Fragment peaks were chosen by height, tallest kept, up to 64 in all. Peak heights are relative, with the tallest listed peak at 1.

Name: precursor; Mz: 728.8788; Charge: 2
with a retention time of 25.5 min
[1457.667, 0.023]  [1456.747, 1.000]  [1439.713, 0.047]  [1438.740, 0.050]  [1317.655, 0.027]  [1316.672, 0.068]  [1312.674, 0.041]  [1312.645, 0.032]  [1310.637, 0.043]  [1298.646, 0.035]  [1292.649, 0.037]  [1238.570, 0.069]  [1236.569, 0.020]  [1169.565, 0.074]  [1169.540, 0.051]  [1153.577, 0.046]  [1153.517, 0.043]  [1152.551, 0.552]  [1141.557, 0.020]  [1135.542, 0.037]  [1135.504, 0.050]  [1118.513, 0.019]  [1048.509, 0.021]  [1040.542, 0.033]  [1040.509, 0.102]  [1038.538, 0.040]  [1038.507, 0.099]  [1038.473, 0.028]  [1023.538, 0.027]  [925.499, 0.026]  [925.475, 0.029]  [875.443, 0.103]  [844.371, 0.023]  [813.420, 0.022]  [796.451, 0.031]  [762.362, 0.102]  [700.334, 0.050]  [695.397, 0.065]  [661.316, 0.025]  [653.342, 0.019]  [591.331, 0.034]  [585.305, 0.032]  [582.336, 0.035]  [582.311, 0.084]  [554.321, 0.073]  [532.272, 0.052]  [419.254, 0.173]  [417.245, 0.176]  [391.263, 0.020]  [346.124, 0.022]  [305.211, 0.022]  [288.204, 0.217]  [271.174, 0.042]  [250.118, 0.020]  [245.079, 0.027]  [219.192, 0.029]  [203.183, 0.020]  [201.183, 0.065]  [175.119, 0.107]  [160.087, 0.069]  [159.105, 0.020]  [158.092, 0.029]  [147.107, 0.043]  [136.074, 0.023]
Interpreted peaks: 175.12 y1, 288.20 y2, 417.25 y3, 532.27 y4, 661.32 y5, 762.36 y6, 875.44 y7, 1038.51 y8, 419.25 b1, 582.31 b2, 695.40 b3, 796.45 b4, 925.50 b5, 1040.51 b6, 1169.57 b7, 158.09 y1-NH3, 271.17 y2-NH3, 1152.55 b7-NH3, 391.26 a1, 554.32 a2, 1456.75 precursor, 245.08 internal ED, 346.12 internal TED, 136.07 immonium Y, 305.21 whole tag
Best hit: [+304.2054]-NYITEDELR
Posterior probability: 99%
Mods: an iTRAQ 8-plex tag on the N-terminus; Intensity explained: 70%; Backbone bonds with an ion: 8 of 8; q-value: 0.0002; From protein: Alpha-actinin-1 (Actn1, Q7TPR4); Location: 841-849; Observed mass: 1455.743 Da; Stretches of unproven order: none

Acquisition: Source organism: Mus musculus. Sample details: material: cultured fibroblast cells; time: 24 h treatment; medium: DMEM with 10% fetal bovine serum; mixed in run: normal NIH-3T3 and Ras-transformed NIH-3T3 cells treated with vehicle (DMSO), geldanamycin, PU-H71 or pochoxime A. Proteins were proteolysed with trypsin. Measured on TripleTOF 5600.